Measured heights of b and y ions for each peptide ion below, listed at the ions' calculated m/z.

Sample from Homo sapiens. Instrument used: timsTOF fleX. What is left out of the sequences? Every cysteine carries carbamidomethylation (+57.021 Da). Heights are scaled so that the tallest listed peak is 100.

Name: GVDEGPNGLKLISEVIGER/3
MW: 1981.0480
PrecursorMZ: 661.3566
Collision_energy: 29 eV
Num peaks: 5
669.284 73 b7
789.410 100 y7
902.494 72 y8
913.486 96 y17^2
1080.568 63 b11

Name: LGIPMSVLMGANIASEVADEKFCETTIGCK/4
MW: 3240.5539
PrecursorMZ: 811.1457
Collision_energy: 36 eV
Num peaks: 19
622.294 15 y10^2
829.382 9 y14^2
893.903 23 y15^2
937.419 28 y16^2
942.515 58 b9
968.418 3 y8
972.938 100 y17^2
999.537 17 b10
1029.479 45 y18^2
1064.045 5 b21^2
1070.574 4 b11
1086.501 31 y19^2
1115.486 3 y9
1122.020 7 y20^2
1150.530 8 y21^2
1184.617 16 b12
1217.594 18 b23^2
1368.738 3 b14
1584.812 8 b16

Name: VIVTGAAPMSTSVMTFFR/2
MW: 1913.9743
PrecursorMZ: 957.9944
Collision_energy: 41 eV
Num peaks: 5
887.444 25 y7
927.497 61 b10
988.492 100 y8
1075.524 30 y9
1115.577 23 b12

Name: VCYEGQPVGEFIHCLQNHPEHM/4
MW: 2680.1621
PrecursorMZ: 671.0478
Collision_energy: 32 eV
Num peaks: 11
834.345 15 b7
874.885 8 y14^2
892.373 18 y7
924.419 24 y15^2
933.413 11 b8
972.946 100 y16^2
1005.457 8 y8
1036.975 23 y17^2
1065.486 28 y18^2
1130.007 25 y19^2
1165.488 11 y9

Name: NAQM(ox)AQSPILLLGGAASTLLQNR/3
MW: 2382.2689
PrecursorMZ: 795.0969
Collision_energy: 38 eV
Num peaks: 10
831.468 64 y7
844.362 26 b8
902.505 26 y8
957.446 84 b9
973.543 54 y9
1030.564 99 y10
1070.530 73 b10
1087.585 75 y11
1183.614 10 b11
1200.670 100 y12

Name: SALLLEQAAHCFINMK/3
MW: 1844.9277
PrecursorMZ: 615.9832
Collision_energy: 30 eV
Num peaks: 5
784.898 100 b14^2
787.895 18 y13^2
844.437 97 y14^2
1020.475 39 y8
1091.512 58 y9

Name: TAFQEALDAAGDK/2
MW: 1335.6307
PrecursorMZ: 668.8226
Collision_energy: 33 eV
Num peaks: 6
876.410 10 b8
889.426 49 y9
947.447 36 b9
1017.485 100 y10
1018.484 94 b10
1164.553 10 y11

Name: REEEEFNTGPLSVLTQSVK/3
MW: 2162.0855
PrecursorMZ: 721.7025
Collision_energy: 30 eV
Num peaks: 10
774.472 27 y7
861.504 55 y8
915.947 52 b16^2
934.390 100 b7
959.463 91 b17^2
974.588 15 y9
1035.438 12 b8
1071.641 32 y10
1092.459 28 b9
1128.662 35 y11